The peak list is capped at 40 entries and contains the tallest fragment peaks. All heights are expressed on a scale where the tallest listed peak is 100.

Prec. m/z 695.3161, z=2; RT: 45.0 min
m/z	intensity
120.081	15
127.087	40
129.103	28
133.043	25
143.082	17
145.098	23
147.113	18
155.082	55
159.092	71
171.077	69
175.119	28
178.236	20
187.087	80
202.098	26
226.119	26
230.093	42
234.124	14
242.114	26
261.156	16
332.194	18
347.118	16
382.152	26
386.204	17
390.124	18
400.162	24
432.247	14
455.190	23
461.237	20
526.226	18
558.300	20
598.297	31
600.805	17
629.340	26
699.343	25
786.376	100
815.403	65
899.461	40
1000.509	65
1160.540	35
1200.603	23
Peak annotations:
129.103  y1-H2O
133.043  imm. C(cam)
147.113  y1
159.092  imm. W
202.098  a1
230.093  b1
261.156  y2
332.194  y3
390.124  b2
455.190  STHE internal
461.237  y4
598.297  y5
699.343  y6
786.376  y7
899.461  y8
1000.509  y9
1160.540  y10
Leading candidate: [Carbamyl]-WC[Carbamidomethyl]TISTHEANK
Reliability: 90%
Close rivals: none found
Mods: carbamylation on the N-terminus and carbamidomethylation on C2 | Intensity explained: 47% | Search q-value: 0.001

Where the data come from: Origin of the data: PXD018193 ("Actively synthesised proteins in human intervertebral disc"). Taxon: Homo sapiens. The sample: material: nucleus pulposus; treatment: ex vivo explant culture with heavy arginine and lysine in hypoxia (1% oxygen); time: 7 days; medium: arginine- and lysine-free alpha-MEM with 10% dialysed FBS, Arg6 and Lys4. The peptides come from proteins digested with trypsin. Instrument: Orbitrap Fusion Lumos; fragmentation: HCD.